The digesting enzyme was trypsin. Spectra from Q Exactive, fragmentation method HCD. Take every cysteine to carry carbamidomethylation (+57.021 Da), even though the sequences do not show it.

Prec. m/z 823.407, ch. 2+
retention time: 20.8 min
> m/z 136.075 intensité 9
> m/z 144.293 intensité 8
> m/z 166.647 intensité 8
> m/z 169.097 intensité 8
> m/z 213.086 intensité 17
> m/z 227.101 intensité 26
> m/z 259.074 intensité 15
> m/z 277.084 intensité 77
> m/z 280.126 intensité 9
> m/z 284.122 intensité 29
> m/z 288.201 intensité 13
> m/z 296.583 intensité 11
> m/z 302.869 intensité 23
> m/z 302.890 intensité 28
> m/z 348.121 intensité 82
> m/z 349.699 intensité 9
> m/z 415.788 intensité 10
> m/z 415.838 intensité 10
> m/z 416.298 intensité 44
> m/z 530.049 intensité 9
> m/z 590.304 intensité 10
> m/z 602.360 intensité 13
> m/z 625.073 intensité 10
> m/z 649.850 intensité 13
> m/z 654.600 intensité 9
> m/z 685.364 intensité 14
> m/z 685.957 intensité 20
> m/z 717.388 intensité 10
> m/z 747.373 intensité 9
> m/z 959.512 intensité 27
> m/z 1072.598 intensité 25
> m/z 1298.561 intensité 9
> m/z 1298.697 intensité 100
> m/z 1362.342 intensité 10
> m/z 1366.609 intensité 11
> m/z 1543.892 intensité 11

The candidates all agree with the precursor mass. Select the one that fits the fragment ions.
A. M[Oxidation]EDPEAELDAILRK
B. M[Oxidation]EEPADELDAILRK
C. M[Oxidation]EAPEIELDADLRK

It is C, M[Oxidation]EAPEIELDADLRK.

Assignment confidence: 99%
What each peak is: 169.10 AP internal, 213.09 b2-CH4SO, 227.10 PE internal, 259.07 b2-H2O, 277.08 b2, 284.12 b3-CH4SO, 348.12 b3, 416.30 y3, 602.36 y5, 649.85 y11(2+), 685.36 y12(2+), 717.39 y6, 959.51 y8, 1072.60 y9, 1298.70 y11